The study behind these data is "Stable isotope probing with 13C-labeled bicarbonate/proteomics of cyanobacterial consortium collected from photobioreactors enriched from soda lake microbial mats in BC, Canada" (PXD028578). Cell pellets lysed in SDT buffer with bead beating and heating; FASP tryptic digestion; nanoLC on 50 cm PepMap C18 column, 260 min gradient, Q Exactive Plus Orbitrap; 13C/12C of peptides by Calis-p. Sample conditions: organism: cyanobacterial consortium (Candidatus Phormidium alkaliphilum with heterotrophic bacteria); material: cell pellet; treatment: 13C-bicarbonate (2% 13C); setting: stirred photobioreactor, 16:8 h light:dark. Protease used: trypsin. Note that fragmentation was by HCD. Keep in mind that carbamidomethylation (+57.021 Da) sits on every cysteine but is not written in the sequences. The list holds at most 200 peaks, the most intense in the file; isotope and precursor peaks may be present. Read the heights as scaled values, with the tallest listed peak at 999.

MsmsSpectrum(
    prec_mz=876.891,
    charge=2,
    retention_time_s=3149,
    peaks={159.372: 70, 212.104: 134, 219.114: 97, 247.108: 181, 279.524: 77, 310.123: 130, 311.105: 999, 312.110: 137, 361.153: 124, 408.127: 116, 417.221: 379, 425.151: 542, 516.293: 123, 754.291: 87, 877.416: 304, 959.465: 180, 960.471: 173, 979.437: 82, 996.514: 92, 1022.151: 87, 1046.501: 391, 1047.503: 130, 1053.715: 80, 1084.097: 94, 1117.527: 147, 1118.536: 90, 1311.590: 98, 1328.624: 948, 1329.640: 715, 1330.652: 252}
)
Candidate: M(ox)YNPNASGGNNTVAGNR (confidence 0.90)
Modifications: oxidation on M1
Elemental formula: C69H109N25O27S
Theoretical neutral mass: 1751.7645 Da
Matched intensity: 69%
Neutral mass: 1751.767 Da
Order not shown by the fragments: M1-Y2, P4-N5, G8-T12, A14-R17
Interpreted peaks: 212.104 (int NP), 247.108 (b2-64), 311.105 (b2), 312.110 (b2 M+1), 361.153 (b3-64), 408.127 (b3-17), 417.221 (y4), 425.151 (b3), 516.293 (y5), 959.465 (y10), 960.471 (y10 M+1), 1046.501 (y11), 1047.503 (y11 M+1), 1117.527 (y12), 1118.536 (y12 M+1), 1311.590 (y14-17), 1328.624 (y14)